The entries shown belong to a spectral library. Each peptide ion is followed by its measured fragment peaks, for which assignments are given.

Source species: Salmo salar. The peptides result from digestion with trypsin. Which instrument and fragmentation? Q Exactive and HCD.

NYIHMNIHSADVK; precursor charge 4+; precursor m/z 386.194
104.053; 5 "immonium M"
107.050; 39
110.072; 100 "immonium H"
110.079; 5
119.049; 11
129.102; 76 "y1-H2O"
130.086; 34 "y1-NH3"
136.076; 55 "immonium Y"
146.060; 11
147.043; 6
147.113; 89 "y1"
157.133; 6
159.076; 5
166.061; 18
167.052; 10
173.129; 5
185.128; 6
191.081; 14
193.108; 7
198.055; 7
216.065; 24
221.103; 11
223.156; 8
228.171; 12 "y2-H2O"
233.093; 14
234.124; 12
246.090; 5
246.181; 81 "y2"
249.159; 9
250.118; 11 "a2"
251.103; 80
251.149; 25
261.087; 7 "b2-NH3"
269.105; 6
274.103; 9 "SAD internal"
279.097; 8
287.139; 7
303.150; 6
310.176; 32
317.149; 12
328.672; 5 "y6++"
329.148; 17
365.139; 6
373.693; 5
378.524; 5
383.149; 6 "HMN internal"
384.526; 20 "y10+++"
411.163; 16 "HSAD internal"
422.554; 6
423.260; 7
444.691; 12
453.698; 56
468.239; 5
494.220; 4
494.296; 34
496.234; 14 "IHMN internal"
507.754; 5 "y9++"
510.237; 12
519.280; 15 "y5"
576.282; 8 "y10++"
633.294; 5
656.331; 10 "y6"
769.325; 12
906.385; 5
Match probability: 99%

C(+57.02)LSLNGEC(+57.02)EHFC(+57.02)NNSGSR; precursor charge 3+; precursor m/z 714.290
102.055; 2 "immonium E"
110.072; 9 "immonium H"
116.017; 2
129.102; 2
133.043; 24 "a1"
136.076; 2
147.112; 2
155.118; 14
158.092; 2 "y1-NH3"
161.038; 8
172.071; 2 "NG internal"
173.128; 10 "LS-CO internal"
175.119; 5 "y1"
183.113; 6 "LS-H2O internal"
201.106; 6
201.124; 4 "LS internal"
228.116; 3
229.100; 14
246.127; 100 "a2"
257.095; 2
262.151; 2 "y2"
274.122; 19 "b2"
284.089; 1
285.135; 2 "HF internal"
290.081; 3 "EC(+57.02) internal"
301.113; 2 "NGE internal"
319.172; 3 "y3"
341.218; 1
343.143; 12 "b3-H2O"
344.134; 2
361.154; 17 "b3"
406.204; 6 "y4"
503.224; 2 "y5-NH3"
520.243; 3 "y5"
539.724; 7 "y9++"
634.288; 6 "y6"
665.790; 1
684.265; 5 "y11++"
740.277; 2 "y12-NH3++"
748.799; 2
768.290; 2 "y13-H2O++"
777.294; 13 "y13++"
794.319; 14 "y7"
816.794; 2
817.290; 3
825.809; 6 "y14-NH3++"
834.315; 11 "y14++"
839.804; 2
875.353; 2
882.854; 2
890.858; 3 "y15++"
891.356; 3 "y15++ 13C"
896.838; 3
899.352; 2
925.359; 2 "y16-H2O++"
925.865; 6 "y16-NH3++"
934.374; 15 "b8"
935.874; 4
941.391; 16 "y8"
1061.428; 2 "y9-NH3"
1078.450; 9 "y9"
1079.439; 5
1207.482; 3 "y10"
1367.498; 2
Match probability: 99%

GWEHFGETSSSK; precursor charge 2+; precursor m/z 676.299
102.056; 5 "immonium E"
110.072; 100 "immonium H"
120.081; 7 "immonium F"
129.102; 55 "y1-H2O"
130.065; 15
130.086; 25 "y1-NH3"
132.081; 33
147.113; 46 "y1"
159.092; 6 "immonium W"
166.061; 9
171.113; 6
171.760; 5
175.926; 4
177.102; 9 "FG-CO internal"
187.087; 15
205.098; 8 "FG internal"
216.114; 56 "a2"
216.133; 9 "y2-H2O"
221.103; 19
234.145; 43 "y2"
235.151; 5
239.112; 5 "EH-CO internal"
244.108; 73 "b2"
249.098; 33 "EH-H2O internal"
256.094; 6
257.139; 11 "HF-CO internal"
267.108; 47 "EH internal"
285.135; 25 "HF internal"
321.178; 25 "y3"
333.156; 6
390.201; 5 "y4-H2O"
394.483; 5
396.163; 7 "EHF-H2O internal"
399.162; 5
408.208; 20 "y4"
414.179; 10 "EHF internal"
453.187; 6 "WEH internal"
464.206; 5
471.197; 8 "EHFG internal"
481.221; 6 "y9-H2O++"
482.211; 15 "a4"
490.228; 69 "y9++"
508.218; 11
509.260; 23 "y5"
510.206; 28 "b4"
517.230; 11
545.742; 10 "y10-H2O++"
554.744; 10 "y10++"
629.283; 12 "a5"
642.820; 5
655.912; 6
657.276; 15 "b5"
667.295; 9 "precursor-H2O++"
667.795; 13 "precursor-H2O++ 13C"
695.319; 69 "y7"
824.368; 9 "y8-H2O"
842.387; 72 "y8"
843.378; 21
944.388; 7 "b8"
979.442; 31 "y9"
995.505; 10
1090.481; 7 "y10-H2O"
1108.484; 8 "y10"
Match probability: 99%

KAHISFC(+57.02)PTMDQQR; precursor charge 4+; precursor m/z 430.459
104.053; 73 "immonium M"
110.072; 65 "immonium H"
116.017; 24
120.081; 60 "immonium F"
129.102; 25
133.043; 84 "immonium C(cam)"
136.076; 18
138.066; 11
147.113; 12
153.102; 14
158.093; 11 "y1-NH3"
165.102; 14
171.113; 51 "PT-CO internal"
172.043; 12
175.119; 48 "y1"
181.097; 16 "PT-H2O internal"
187.107; 11
199.108; 15 "PT internal"
201.123; 11 "IS internal"
204.134; 12
207.114; 25
208.954; 8
209.104; 18 "AH internal"
217.135; 15
223.156; 8 "HI-CO internal"
235.110; 12
237.123; 29
244.093; 9 "DQ internal"
251.150; 12 "HI internal"
260.197; 13
260.648; 10 "b5-NH3++"
286.151; 20 "y2-NH3"
303.177; 19 "y2"
319.188; 9 "b3-H2O"
320.171; 24 "b3-NH3"
327.167; 32
332.842; 9
333.688; 9 "b6-H2O++"
337.199; 17 "b3"
340.173; 9
342.503; 11
342.695; 19 "b6++"
349.175; 8
350.183; 11
351.209; 36
354.844; 11
377.208; 13
395.139; 10 "SFC(+57.02) internal"
396.198; 8
400.200; 11
408.714; 22
413.226; 9 "y3-H2O"
414.208; 48 "y3-NH3"
422.710; 39 "b7++"
450.282; 11 "b4"
450.720; 8
488.308; 8
529.231; 10 "y4-NH3"
531.299; 9
546.264; 100 "y4"
595.293; 11
677.303; 71 "y5"
684.381; 13 "b6"
844.413; 15 "b7"
Match probability: 99%